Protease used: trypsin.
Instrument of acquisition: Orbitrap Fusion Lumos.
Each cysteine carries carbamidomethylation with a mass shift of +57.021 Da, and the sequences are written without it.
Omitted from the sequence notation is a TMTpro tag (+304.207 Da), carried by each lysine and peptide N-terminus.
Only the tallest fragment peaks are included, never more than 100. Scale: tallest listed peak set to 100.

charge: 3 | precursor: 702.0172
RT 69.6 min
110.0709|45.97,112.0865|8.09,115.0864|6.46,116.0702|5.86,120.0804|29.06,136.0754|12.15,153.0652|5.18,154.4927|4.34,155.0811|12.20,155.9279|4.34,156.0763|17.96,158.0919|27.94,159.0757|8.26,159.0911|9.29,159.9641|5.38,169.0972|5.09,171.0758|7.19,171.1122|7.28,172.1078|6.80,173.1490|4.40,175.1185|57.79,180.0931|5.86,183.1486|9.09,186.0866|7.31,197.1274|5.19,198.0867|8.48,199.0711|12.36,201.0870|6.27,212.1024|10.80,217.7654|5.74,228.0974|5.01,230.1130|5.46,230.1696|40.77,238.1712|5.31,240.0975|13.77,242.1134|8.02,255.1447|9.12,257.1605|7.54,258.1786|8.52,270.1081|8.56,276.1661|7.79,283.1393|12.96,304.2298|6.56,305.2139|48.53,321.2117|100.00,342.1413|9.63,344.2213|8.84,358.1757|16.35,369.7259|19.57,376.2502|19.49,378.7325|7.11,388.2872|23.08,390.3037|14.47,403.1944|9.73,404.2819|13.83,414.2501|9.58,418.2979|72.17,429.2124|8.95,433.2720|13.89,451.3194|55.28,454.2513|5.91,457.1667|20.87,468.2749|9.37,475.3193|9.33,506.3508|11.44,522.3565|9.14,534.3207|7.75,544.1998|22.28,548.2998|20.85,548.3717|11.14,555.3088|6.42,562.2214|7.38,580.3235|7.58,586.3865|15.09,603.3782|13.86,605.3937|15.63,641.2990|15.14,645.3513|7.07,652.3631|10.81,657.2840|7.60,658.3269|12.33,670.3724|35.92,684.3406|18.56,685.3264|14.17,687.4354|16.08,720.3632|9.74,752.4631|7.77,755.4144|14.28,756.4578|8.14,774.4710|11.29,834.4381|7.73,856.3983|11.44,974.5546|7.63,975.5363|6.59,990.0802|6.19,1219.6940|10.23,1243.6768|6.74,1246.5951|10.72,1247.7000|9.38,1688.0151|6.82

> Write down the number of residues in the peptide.
Its length is 18 residues.

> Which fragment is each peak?
156.0763 y1 +H, 342.1413 y3 +GE, 457.1667 y4 +D, 544.1998 y5 +S, 657.2840 y6 +I, 418.2979 b1 +L, 586.3865 b3 +PA, 687.4354 b4 +T, 774.4710 b5 +S, 974.5546 b7 +AE, 756.4578 b5-H2O, 390.3037 a1, 110.0709 immonium H, 305.2139 cleaved tag

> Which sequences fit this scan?
LPATSAESESAVISDGEH (confident, 99%)

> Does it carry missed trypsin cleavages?
No, none.

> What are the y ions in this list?
y1, y3, y4, y5 and y6.